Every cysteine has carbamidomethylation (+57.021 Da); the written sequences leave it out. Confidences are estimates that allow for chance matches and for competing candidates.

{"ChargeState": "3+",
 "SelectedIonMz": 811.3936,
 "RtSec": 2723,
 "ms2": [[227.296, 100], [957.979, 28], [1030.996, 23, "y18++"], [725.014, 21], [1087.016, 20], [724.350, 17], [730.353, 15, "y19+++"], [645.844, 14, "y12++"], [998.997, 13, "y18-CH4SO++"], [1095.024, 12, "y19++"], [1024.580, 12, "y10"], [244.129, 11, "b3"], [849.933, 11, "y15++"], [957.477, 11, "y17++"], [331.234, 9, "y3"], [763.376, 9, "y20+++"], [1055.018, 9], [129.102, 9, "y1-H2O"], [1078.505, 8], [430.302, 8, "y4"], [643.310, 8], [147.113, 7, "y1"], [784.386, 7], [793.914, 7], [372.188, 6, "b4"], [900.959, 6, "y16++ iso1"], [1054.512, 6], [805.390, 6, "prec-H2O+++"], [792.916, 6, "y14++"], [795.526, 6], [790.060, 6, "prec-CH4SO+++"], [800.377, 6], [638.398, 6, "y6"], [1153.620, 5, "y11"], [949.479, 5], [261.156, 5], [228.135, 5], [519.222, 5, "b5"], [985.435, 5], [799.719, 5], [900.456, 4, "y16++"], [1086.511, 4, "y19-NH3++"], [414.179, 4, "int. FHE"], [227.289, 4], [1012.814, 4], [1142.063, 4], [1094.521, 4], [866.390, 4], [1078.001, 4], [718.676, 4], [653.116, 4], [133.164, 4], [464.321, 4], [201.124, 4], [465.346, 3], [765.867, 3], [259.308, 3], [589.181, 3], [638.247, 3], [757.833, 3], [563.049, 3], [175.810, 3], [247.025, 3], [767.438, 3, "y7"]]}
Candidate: SGVQM[Oxidation]NTNFFHESGLEAHVALK - confident
Formula: C106H162N30O34S | Monoisotopic mass: 2431.1590 Da | Mass error: -0.0 ppm | Explained intensity: 40% | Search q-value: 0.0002 | Measured neutral mass: 2431.159 Da

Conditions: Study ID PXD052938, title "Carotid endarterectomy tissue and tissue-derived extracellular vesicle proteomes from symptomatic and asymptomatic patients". The sample under study is from Homo sapiens. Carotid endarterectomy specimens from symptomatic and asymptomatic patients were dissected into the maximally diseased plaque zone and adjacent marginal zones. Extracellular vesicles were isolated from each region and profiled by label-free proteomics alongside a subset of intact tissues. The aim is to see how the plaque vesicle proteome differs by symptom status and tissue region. Proteolysis was carried out with trypsin. MS/MS on Orbitrap Exploris 480, fragmentation by HCD.